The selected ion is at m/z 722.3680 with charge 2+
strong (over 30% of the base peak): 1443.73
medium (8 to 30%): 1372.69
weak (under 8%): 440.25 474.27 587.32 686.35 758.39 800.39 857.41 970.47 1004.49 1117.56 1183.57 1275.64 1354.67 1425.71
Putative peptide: APGTLFGNPDNVNK - 0.99
PTMs: none
Formula: C63H98N18O21
Monoisotopic mass: 1442.7154 Da
Mass error: +4.2 ppm
Neutral mass: 1442.721 Da
Ion assignments: 474.27 y_4, 686.35 y_6, 800.39 y_7, 857.41 y_8, 1004.49 y_9, 1117.56 y_10, 1275.64 y_12, 1372.69 y_13, 440.25 b_5, 587.32 b_6, 758.39 b_8, 970.47 b_10, 1183.57 b_12, 1354.67 y_13-H2O, 1443.73 precursor

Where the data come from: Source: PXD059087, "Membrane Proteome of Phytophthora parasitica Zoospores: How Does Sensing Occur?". The material is from Phytophthora nicotianae. Sample details: material: zoospore flagella membrane fraction; time: zoospore stage; medium: V8 liquid medium, then 2% water agar for 7 days, zoospores released in water; extract: membrane-enriched (Mem-PER), SDS-PAGE gel band in-gel tryptic digest. The digesting enzyme was trypsin. These spectra were measured on timsTOF Pro.